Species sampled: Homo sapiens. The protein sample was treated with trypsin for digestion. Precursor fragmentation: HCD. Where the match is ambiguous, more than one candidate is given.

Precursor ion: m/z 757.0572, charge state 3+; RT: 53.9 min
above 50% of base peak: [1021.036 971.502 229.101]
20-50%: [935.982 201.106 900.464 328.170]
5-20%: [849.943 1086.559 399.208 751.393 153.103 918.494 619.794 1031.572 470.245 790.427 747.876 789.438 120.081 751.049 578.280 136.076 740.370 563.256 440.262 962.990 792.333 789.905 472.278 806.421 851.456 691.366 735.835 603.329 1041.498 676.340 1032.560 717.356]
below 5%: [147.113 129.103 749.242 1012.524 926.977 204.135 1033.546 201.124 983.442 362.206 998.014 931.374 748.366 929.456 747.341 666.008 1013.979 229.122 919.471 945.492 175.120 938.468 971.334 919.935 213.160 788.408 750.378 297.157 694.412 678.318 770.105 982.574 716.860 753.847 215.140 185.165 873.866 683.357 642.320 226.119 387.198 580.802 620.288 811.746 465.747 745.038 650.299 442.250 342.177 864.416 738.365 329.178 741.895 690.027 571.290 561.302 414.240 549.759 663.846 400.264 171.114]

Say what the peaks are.
y1 +K (147.113), y2 +G (204.135), y4 +SA (362.206), y6 +SE (578.280), y7 +L (691.366), y8 +V (790.427), y9 +Q (918.494), y10 +L (1031.572), y14++ (741.895), y15++ +E (806.421), y16++ +S (849.943), y17++ +T (900.464), y18++ +A (935.982), y19++ +A (971.502), y20++ +V (1021.036), y21++ +M (1086.559), b2 +PM (229.101), b3 +V (328.170), b4 +A (399.208), b5 +A (470.245), b6 +T (571.290), b11++ (563.256), b12++ +L (619.794), b13++ +L (676.340), b14++ +Q (740.370), b15++ +V (789.905), y1-H2O (129.103), y18-H2O++ (926.977), y19-NH3++ (962.990), y20-NH3++ (1012.524), a2 (201.106), a5 (442.250), p-H2O+++ (751.049), VA internal (171.114), VL-CO internal (185.165), LS internal (201.124), VL internal (213.160)

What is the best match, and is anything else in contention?
PMVAATSENSHLLQVLSESAGK
Confidence: almost certain, 99%

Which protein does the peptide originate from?
G patch domain-containing protein 1 (GPATCH1, Q9BRR8), residues 379 to 400.